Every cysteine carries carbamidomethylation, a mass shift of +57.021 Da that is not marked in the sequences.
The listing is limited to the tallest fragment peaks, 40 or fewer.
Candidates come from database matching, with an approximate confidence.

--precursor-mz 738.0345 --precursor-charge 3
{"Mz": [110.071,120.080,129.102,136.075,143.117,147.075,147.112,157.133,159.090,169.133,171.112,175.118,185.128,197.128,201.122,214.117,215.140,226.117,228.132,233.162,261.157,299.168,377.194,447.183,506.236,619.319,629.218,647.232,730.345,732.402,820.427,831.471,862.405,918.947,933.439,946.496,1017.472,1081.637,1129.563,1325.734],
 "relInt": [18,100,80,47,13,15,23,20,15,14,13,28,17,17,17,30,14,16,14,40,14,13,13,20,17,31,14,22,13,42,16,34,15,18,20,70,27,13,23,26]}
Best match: FLDPPLHEFVPTEDADIEK - very likely, 90%
Calculated monoisotopic mass: 2211.0736 Da
Intensity explained: 33%
Backbone bonds with an ion: 5 of 18
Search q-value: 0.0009
Measured neutral mass: 2211.082 Da
Stretches of unproven order: F1-L2, P4-H7, E8-V10, P11-E18
Fragment matches:
110.071  imm(H)
120.080  imm(F)
129.102  y1-H2O
147.112  y1
233.162  a2
261.157  b2
820.427  b7
918.947  y16(2+)
1017.472  y9

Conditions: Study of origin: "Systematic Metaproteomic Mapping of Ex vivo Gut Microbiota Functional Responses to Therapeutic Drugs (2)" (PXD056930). Sample conditions: organism: human gut metagenome; material: feces (ex vivo cultured gut microbiota). The proteins were cleaved with trypsin. The measurements used Orbitrap Exploris 480 as the mass spectrometer and HCD for fragmentation.